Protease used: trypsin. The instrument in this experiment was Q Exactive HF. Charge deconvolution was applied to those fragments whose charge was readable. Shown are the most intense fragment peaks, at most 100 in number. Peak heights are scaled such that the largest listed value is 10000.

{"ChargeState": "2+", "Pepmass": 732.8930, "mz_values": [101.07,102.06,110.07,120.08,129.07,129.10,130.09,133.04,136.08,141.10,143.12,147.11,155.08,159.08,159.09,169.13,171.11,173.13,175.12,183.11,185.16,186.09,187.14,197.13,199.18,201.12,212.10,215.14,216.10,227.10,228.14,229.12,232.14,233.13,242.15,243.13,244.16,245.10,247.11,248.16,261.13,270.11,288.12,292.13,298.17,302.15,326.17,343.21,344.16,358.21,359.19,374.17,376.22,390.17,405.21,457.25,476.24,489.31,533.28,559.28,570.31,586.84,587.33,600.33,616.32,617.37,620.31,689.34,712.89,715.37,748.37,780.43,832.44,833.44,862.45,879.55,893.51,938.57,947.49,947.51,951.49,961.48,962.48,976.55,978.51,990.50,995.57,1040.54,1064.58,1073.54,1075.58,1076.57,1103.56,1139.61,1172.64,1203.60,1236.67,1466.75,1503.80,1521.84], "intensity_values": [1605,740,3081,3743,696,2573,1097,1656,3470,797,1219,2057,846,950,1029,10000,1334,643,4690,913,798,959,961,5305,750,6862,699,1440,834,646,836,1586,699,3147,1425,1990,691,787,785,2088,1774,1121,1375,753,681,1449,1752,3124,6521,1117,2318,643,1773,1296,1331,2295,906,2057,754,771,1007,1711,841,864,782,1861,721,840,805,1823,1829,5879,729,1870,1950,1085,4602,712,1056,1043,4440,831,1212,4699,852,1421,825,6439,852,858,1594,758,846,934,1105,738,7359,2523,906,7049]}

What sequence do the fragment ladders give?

With m/z 732.8930 and charge 2+, the precursor has a neutral mass of 1463.771 Da.

Starting from water plus a proton (19.018), the y series reads from the C-terminus:
y1 147.11: +128.09 = K
y2 248.16: +101.05 = T
y3 376.22: +128.06 = Q
y4 489.31: +113.09 = L/I
y5 617.37: +128.06 = Q
y6 780.43: +163.06 = Y
y7 893.51: +113.08 = L/I
y8 1040.54: +147.03 = M(+15.99)
y9 1139.61: +99.07 = V
y10 1236.67: +97.06 = P
Last y ion to whole peptide (MH+): 228.11 = possibly D + L/I, or E + V, or M + P

Beginning at a proton (1.007), read the b ions from the N-terminus:
b2 229.12: +228.11 = possibly D + L/I, or E + V, or M + P
b3 326.17: +97.05 = P

The steps fix <228.11>PVM[Oxidation]LYQLQTK, where a mass stands for residues that they leave open. Mass does not tell L from I, so L stands for either.

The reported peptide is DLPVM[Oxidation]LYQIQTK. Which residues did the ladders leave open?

228.11 Da is DL, whose residues add up to 228.111.
Its calculated mass is 1463.769 Da, and the precursor gives 1463.771.

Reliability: confident
Peak identities:
147.11  y1
248.16  y2
376.22  y3
489.31  y4
617.37  y5
780.43  y6
893.51  y7
1040.54  y8
1139.61  y9
570.31  y9 2+
1236.67  y10
229.12  b2
326.17  b3
129.10  y1-H2O
130.09  y1-NH3
358.21  y3-H2O
359.19  y3-NH3
600.33  y5-NH3
976.55  y8-CH4SO
201.12  a2
298.17  a3
344.16  internal PVM[Oxidation]
405.21  internal LYQ
457.25  internal LPVM[Oxidation]
620.31  internal PVM[Oxidation]LY
748.37  internal PVM[Oxidation]LYQ
101.07  imm(Q)
136.08  imm(Y)